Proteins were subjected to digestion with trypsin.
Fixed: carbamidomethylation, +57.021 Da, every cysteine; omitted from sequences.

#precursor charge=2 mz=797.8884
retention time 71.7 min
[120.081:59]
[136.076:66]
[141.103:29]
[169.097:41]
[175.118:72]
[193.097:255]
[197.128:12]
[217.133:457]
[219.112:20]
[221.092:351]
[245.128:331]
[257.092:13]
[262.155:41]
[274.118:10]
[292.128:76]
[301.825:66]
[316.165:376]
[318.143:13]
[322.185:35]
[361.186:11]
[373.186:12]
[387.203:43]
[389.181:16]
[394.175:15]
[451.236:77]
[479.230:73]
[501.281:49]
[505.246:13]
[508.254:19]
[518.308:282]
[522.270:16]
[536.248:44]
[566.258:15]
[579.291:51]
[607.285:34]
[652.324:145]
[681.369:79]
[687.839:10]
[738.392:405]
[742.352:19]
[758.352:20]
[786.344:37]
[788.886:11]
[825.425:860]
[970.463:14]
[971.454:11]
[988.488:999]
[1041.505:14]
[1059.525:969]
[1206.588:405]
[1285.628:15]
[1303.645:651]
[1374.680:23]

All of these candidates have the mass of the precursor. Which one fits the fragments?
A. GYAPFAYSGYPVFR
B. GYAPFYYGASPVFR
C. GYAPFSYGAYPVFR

Which one? A, GYAPFAYSGYPVFR.

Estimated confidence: very high
Assigned peaks:
y(1)+	175.118
y(2)+	322.185
y(4)+	518.308
y(5)+	681.369
y(6)+	738.392
y(7)+	825.425
y(8)+	988.488
y(9)+	1059.525
y(10)+	1206.588
y(11)+	1303.645
y(11)++	652.324
y(12)+	1374.680
y(12)++	687.839
b(2)+	221.092
b(3)+	292.128
b(4)+	389.181
b(5)+	536.248
b(6)+	607.285
y(4)-NH3+	501.281
y(8)-NH3+	971.454
y(9)-H2O+	1041.505
y(11)-H2O+	1285.628
b(3)-H2O+	274.118
a(2)+	193.097
a(4)+	361.186
a(5)+	508.254
a(6)+	579.291
p-H2O++	788.886
internal-AP-CO	141.103
internal-AP	169.097
internal-PV	197.128
internal-PF-CO	217.133
internal-FA	219.112
internal-PF	245.128
internal-APF	316.165
internal-GYP	318.143
internal-APFA	387.203
internal-YAPF	479.230
internal-PFAYS	566.258
immonium F	120.081
immonium Y	136.076